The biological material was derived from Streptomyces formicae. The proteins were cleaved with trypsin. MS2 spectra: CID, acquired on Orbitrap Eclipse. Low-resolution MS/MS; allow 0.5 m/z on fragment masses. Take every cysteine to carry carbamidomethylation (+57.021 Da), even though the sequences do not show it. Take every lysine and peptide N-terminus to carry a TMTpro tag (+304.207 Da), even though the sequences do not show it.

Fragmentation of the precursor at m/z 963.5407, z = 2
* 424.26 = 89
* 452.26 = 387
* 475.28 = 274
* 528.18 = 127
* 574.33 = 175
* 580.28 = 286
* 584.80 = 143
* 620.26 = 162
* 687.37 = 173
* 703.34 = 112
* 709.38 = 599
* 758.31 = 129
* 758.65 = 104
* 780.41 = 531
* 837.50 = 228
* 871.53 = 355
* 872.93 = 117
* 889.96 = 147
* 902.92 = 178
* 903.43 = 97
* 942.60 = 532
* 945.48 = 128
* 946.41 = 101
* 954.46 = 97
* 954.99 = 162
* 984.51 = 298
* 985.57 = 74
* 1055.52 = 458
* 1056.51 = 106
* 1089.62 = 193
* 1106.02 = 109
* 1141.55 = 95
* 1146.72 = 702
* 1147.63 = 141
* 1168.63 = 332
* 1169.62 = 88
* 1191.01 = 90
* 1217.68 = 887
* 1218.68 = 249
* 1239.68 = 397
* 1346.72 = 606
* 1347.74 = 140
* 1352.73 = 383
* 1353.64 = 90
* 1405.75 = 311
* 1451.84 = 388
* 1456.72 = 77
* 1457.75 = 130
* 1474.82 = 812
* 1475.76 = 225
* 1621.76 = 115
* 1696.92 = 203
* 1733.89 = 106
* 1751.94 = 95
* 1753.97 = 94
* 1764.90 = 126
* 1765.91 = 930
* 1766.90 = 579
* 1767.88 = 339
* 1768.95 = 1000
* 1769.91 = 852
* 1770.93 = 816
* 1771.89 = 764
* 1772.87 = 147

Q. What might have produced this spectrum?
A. {"FQEAGFALALVGGSVR": 0.99}

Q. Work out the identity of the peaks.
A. 424.26 is a1; 452.26 is b1; 475.28 is y5; 574.33 is y6; 580.28 is b2; 687.37 is y7; 709.38 is b3; 758.31 is y8; 780.41 is b4; 837.50 is b5; 871.53 is y9; 942.60 is y10; 954.46 is precursor-H2O 2+; 984.51 is b6; 985.57 is b6 13C; 1055.52 is b7; 1056.51 is b7 13C; 1089.62 is y11; 1146.72 is y12; 1147.63 is y12 13C; 1168.63 is b8; 1169.62 is b8 13C; 1217.68 is y13; 1218.68 is y13 13C; 1239.68 is b9; 1346.72 is y14; 1347.74 is y14 13C; 1352.73 is b10; 1353.64 is b10 13C; 1451.84 is b11; 1456.72 is y15-H2O; 1457.75 is y15-NH3; 1474.82 is y15; 1475.76 is y15 13C; 1733.89 is b15-H2O; 1751.94 is b15

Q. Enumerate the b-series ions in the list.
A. b1, b2, b3, b4, b5, b6, b7, b8, b9, b10, b11 and b15.

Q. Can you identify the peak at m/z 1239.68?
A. Assignment for m/z 1239.68: b9, i.e. the first 9 residues (FQEAGFALA), charge 1+.

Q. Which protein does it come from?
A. tRNA nucleotidyltransferase (KY5_4047c, A0A291QC85), residues 37 to 52.